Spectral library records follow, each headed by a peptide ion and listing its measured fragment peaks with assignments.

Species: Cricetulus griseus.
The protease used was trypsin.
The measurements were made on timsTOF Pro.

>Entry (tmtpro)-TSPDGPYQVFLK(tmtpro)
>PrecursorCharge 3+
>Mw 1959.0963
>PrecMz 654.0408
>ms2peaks
1022.508 10 <b7>, 1003.494 2, 994.527 6,
921.563 3 <y5-NH3>, 896.471 3, 887.417 2,
859.448 9 <b6>, 850.427 3, 832.446 2,
810.535 9 <y4>, 767.422 2, 762.392 85 <b5>,
761.386 2, 751.480 2, 747.432 2,
744.377 7 <b5-H2O>, 711.472 33 <y3>, 705.369 33 <b4>,
633.388 2, 607.362 4, 605.368 2,
564.401 26 <y2>, 548.332 3, 547.228 2,
530.350 2, 493.291 28 <b2>, 475.285 7 <b2-H2O>,
451.319 22 <y1>, 407.235 2, 406.262 10 <b1>,
405.285 2, 389.181 2 <internal PYQ>, 388.279 3,
381.699 2, 369.174 3, 353.191 2,
341.148 3, 321.155 2, 305.214 2 <whole tag>,
291.120 2, 277.150 4, 275.162 6,
270.115 4, 265.282 100, 261.268 82,
259.261 88, 255.248 84, 253.235 64,
233.134 3, 231.136 3, 229.112 3,
213.088 4, 201.137 2, 195.086 2,
183.116 8, 181.090 2, 175.146 5,
173.140 5, 159.095 8, 157.092 4,
155.089 11, 136.076 15 <immonium Y>, 120.081 31 <immonium F>,
110.069 7
//
Match confidence: firm

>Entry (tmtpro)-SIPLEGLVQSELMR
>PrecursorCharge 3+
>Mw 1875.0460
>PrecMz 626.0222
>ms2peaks
1275.677 3, 1161.595 11 <y10>, 1032.556 8 <y9>,
901.531 38 <b6>, 862.445 42 <y7>, 844.507 7 <b5>,
763.379 56 <y6>, 746.352 23 <y6-NH3>, 745.352 3,
715.466 17 <b4>, 687.473 9 <a4>, 635.315 42 <y5>,
623.374 3, 617.377 3, 602.382 5 <b3>,
601.300 3, 557.301 5, 548.286 4 <y4>,
528.291 5, 505.329 100 <b2>, 504.326 5,
487.322 3 <b2-H2O>, 477.337 16 <a2>, 451.266 4,
444.205 3 <internal VQSE>, 441.188 4, 431.195 10,
392.246 41 <b1>, 374.235 4, 364.255 3 <a1>,
349.232 19, 341.161 15, 335.152 5,
315.182 11, 306.159 4 <y2>, 305.214 13 <whole tag>,
265.284 55, 263.276 56, 261.272 40,
257.256 54, 255.252 68, 251.248 59,
231.140 13, 228.135 3, 217.081 8,
211.126 3, 203.104 8, 199.083 3,
198.088 12, 197.154 4, 189.088 12,
187.074 9, 183.152 14, 181.062 12,
174.072 6, 169.136 23, 159.082 6,
152.080 4, 143.121 11, 141.072 8,
136.072 5, 117.103 6, 110.067 5,
104.056 8
//
Match confidence: firm

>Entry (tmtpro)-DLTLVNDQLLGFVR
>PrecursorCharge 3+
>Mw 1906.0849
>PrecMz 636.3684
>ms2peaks
1078.551 17, 1062.574 13, 1061.572 4 <y9>,
959.547 8, 949.509 21, 947.519 5 <y8>,
846.511 6 <b5>, 832.502 9 <y7>, 830.512 6,
820.464 15, 816.479 5, 747.455 31 <b4>,
717.419 57, 707.383 26, 705.449 11,
704.440 6 <y6>, 689.421 9, 634.370 40 <b3>,
616.360 19 <b3-H2O>, 606.377 6 <a3>, 603.378 39,
591.358 17 <y5>, 590.348 5, 575.381 8,
560.313 16, 543.288 4, 533.327 16 <b2>,
490.293 52, 478.278 9 <y4>, 462.299 10,
461.195 5, 432.255 14, 420.240 9 <b1>,
419.255 23, 399.271 6, 371.196 14,
369.126 6, 365.241 7, 341.199 10,
337.153 7, 335.161 8, 315.181 28,
285.225 12, 281.172 10, 265.282 65,
261.270 65, 259.259 72, 257.257 73,
255.252 65, 251.251 58, 231.139 7,
215.144 5, 199.177 4, 197.128 6,
187.132 4, 184.093 4, 177.104 6,
175.120 17 <y1>, 165.104 16, 159.099 7,
157.112 7, 155.118 9, 142.099 6,
120.082 100 <immonium F>
//
Match confidence: firm

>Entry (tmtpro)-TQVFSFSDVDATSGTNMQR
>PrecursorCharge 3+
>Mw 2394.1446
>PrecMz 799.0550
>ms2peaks
2160.921 3, 1905.087 4, 1599.948 3,
1509.714 3, 1194.689 5, 1179.547 5 <y11>,
1176.658 9, 1083.611 4, 1082.610 4,
1080.476 16 <y10>, 1046.559 3, 965.580 3,
965.449 8 <y9>, 894.410 17 <y8>, 889.951 3,
869.491 3, 867.495 14 <b5>, 849.474 21 <b5-H2O>,
823.453 3, 801.470 4, 793.362 15 <y7>,
789.456 4, 783.467 7, 780.455 22 <b4>,
706.322 7, 705.392 3, 633.390 39 <b3>,
631.369 8, 607.356 3, 605.389 6 <a3>,
576.325 4, 566.234 3, 534.321 19 <b2>,
506.312 6, 417.314 4, 373.207 8,
361.176 3, 317.194 11, 313.158 7,
309.174 4, 305.215 6 <whole tag>, 289.134 5,
285.200 4, 271.144 10, 265.284 60,
261.272 61, 257.255 65, 253.242 63,
231.124 5, 215.126 5, 207.112 7,
205.104 5, 201.136 3, 188.111 5,
185.106 3, 175.111 11, 173.096 6,
171.087 9, 169.098 4, 167.084 7,
158.095 5 <y1-NH3>, 141.082 9, 120.082 100 <immonium F>,
110.072 21
//
Match confidence: firm

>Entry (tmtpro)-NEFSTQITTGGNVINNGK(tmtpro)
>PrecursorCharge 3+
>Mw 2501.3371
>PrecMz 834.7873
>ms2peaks
2506.380 18, 2352.302 4, 1653.836 27 <b13>,
1537.756 4 <b12-NH3>, 1509.742 5, 1422.720 4 <b11-H2O>,
1403.738 7, 1365.710 12 <b10-H2O>, 1263.730 7,
1225.638 6 <b8>, 1163.605 4, 1124.588 28 <b7>,
1011.504 45 <b6>, 993.500 10 <b6-H2O>, 983.515 7 <a6>,
975.491 9, 948.564 5 <y6>, 900.475 5,
883.443 22 <b5>, 865.437 11 <b5-H2O>, 860.483 10,
859.490 6, 849.507 38 <y5>, 847.428 8,
782.396 28 <b4>, 764.390 10 <b4-H2O>, 747.393 8,
736.424 54 <y4>, 719.397 11 <y4-NH3>, 695.368 22 <b3>,
667.369 4 <a3>, 655.342 8, 622.382 19 <y3>,
613.320 11, 604.315 9, 548.299 19 <b2>,
530.258 5, 508.340 23 <y2>, 451.323 8 <y1>,
433.220 7, 431.188 4, 419.253 4 <b1>,
393.254 4, 371.233 8, 369.182 8,
367.183 4, 349.216 5, 343.140 7,
341.150 6, 339.157 6, 328.161 4 <internal GGNV>,
321.195 4, 265.284 97, 263.276 85,
259.260 100, 255.250 75, 253.240 58,
237.160 4, 229.097 4, 201.134 4,
159.078 8, 157.101 5, 141.078 7,
120.081 51 <immonium F>
//
Match confidence: firm